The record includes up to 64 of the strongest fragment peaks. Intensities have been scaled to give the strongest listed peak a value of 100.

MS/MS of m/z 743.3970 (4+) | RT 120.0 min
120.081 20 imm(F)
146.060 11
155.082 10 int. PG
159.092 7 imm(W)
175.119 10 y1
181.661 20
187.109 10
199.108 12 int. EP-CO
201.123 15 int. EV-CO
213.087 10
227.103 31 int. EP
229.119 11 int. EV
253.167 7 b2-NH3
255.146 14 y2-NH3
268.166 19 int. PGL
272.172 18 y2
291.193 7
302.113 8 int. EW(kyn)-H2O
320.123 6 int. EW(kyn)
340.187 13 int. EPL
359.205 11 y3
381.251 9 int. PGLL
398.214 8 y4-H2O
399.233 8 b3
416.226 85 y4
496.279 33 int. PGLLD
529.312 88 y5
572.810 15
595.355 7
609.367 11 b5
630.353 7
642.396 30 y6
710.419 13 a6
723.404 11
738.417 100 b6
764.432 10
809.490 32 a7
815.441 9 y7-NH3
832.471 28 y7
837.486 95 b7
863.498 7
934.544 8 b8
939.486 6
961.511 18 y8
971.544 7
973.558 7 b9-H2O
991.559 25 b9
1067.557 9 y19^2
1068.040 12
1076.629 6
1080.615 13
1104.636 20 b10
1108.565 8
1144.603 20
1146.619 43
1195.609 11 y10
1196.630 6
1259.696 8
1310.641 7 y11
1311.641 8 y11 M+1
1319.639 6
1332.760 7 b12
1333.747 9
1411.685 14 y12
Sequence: LREPLEVPGLLDVQTDSFEW(kyn)LIGSPR
Probability correct: 0.90
Modifications: oxidation to kynurenine on W20
Chemical formula: C134H212N34O42
Calculated monoisotopic mass: 2969.5498 Da
Matched intensity: 78%
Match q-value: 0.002
Organism: Mycobacterium tuberculosis
Order taken from the database: L1-E3, P4-L5, L11-D12, V13-Q14, S17-F18

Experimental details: Taxonomy: Mycobacterium tuberculosis H37Rv. The digestion used trypsin. The spectra were recorded on Orbitrap Eclipse.